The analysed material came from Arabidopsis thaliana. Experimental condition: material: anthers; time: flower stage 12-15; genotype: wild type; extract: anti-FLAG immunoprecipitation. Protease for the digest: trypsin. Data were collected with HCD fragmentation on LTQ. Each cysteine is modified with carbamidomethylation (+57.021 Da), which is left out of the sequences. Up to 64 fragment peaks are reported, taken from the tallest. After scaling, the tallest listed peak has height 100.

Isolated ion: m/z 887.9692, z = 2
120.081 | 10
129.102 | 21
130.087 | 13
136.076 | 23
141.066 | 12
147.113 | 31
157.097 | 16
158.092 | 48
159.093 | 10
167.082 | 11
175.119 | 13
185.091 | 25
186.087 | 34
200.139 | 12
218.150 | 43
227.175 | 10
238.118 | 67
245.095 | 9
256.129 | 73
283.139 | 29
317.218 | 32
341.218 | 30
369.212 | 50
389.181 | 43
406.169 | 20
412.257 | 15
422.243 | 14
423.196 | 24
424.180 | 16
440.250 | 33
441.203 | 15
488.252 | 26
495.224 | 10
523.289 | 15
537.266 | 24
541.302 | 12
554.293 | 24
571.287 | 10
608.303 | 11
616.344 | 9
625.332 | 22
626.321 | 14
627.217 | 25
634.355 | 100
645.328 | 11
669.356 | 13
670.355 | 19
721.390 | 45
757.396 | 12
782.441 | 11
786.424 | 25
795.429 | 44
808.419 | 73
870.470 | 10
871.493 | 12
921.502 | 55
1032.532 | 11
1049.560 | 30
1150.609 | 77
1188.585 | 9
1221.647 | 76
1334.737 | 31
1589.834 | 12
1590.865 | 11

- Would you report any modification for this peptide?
  No modification to report.

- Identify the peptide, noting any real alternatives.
  NAPSALATQLSSPGYVAK (confidence 0.99)

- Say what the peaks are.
  y1: 147.113
y2: 218.150
y3: 317.218
y6: 634.355
y7: 721.390
y8: 808.419
y9: 921.502
y10: 1049.560
y11: 1150.609
y12: 1221.647
y13: 1334.737
y16^2: 795.429
b2: 186.087
b3: 283.139
b6: 554.293
b7: 625.332
y1-H2O: 129.102
y1-NH3: 130.087
y2-H2O: 200.139
y10-NH3: 1032.532
y16-H2O^2: 786.424
b5-H2O: 423.196
b5-NH3: 424.180
b6-NH3: 537.266
b7-NH3: 608.303
a2: 158.092
int(PS-CO): 157.097
int(PS-H2O): 167.082
int(PS): 185.091
int(APS-H2O): 238.118
int(APS): 256.129
int(PSAL): 369.212
int(PSALA): 440.250
int(PGYVA): 488.252
int(PSALAT): 541.302
imm(Y): 136.076

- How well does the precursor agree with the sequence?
  The error is -1.3 ppm, given a calculated m/z of 887.9703.

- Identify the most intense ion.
  Ion: y6. m/z: 634.355. Corresponds to the last 6 residues (PGYVAK), charge 1+.